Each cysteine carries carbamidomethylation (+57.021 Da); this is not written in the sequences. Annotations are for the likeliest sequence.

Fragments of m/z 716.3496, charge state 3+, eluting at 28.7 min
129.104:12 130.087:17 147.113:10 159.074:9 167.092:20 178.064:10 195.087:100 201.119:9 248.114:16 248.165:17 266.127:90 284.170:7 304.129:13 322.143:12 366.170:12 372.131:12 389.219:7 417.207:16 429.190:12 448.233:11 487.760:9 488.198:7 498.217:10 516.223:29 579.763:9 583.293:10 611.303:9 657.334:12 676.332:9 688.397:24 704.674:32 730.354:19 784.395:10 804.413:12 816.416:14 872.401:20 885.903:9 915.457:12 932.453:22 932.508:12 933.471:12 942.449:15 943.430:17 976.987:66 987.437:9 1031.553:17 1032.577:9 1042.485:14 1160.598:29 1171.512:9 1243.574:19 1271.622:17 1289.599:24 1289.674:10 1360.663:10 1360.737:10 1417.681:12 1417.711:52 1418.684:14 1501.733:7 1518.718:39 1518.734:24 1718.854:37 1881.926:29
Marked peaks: 147.11 (y1); 248.17 (y2); 688.40 (y6); 1031.55 (y9); 1160.60 (y10); 1360.66 (y12); 1417.68 (y13); 1518.73 (y14); 816.42 (y15(2+)); 1718.85 (y16); 1881.93 (y17); 976.99 (y18(2+)); 195.09 (b2); 266.13 (b3); 429.19 (b4); 516.22 (b5); 730.35 (b7); 987.44 (b10); 130.09 (y1-NH3); 915.46 (y8-NH3); 1271.62 (y11-H2O); 1501.73 (y14-NH3); 932.45 (y17-H2O(2+)); 248.11 (b3-H2O); 498.22 (b5-H2O); 611.30 (b6-H2O); 167.09 (a2); 1418.68 (y13 isotope)
Peptide: GHAYSITGAEEVEDRGNLTK
Estimated confidence: 0.99
Modified residues: none; Elemental formula: C90H143N27O34; Calculated monoisotopic mass: 2146.0291 Da; Precursor mass error: -1.0 ppm; Bond coverage: 12 of 19; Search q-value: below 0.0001

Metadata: The sample is from Cyprinus carpio. Sample details: material: skin mucus; treatment: Ichthyophthirius multifiliis exposure by cohabitation; time: 1 day post-exposure; group: exposed 1 day. Digest: trypsin. The mass spectrometer was TripleTOF 5600.